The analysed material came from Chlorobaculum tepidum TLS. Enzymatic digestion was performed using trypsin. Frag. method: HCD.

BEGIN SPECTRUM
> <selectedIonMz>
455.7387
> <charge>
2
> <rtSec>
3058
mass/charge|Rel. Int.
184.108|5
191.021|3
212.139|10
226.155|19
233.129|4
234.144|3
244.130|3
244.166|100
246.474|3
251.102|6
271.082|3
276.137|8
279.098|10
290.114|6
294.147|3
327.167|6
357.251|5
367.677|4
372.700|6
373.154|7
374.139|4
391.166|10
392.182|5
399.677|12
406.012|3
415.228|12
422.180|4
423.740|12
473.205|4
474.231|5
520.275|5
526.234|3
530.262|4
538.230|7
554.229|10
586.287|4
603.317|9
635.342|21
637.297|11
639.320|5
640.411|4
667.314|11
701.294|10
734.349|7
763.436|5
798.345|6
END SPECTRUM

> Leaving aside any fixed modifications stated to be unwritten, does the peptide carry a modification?
Yes. To be listed: oxidation on M1.

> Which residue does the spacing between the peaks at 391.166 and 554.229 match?
A gap of 163.063 fits tyrosine (Y), residue mass 163.063.

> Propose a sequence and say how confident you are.
M[Oxidation]KDYLPK, probability 99%

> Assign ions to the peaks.
244.166 = y2 | 635.342 = y5 | 226.155 = y2-18 | 423.740 = precursor-64(2+) | 667.314 = b5 | 554.229 = b4 | 212.139 = b2-64 | 279.098 = internal DY | 391.166 = b3 | 603.317 = b5-64 | 276.137 = b2 | 373.154 = b3-18 | 327.167 = b3-64 | 251.102 = internal DY-28 | 763.436 = y6 | 639.320 = a5 | 392.182 = internal DYL | 520.275 = internal KDYL | 357.251 = y3 | 374.139 = b3-17 | 244.130 = internal KD | 526.234 = a4

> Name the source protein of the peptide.
NifU protein, putative (CT1786, Q8KBK1), residues 1 to 7.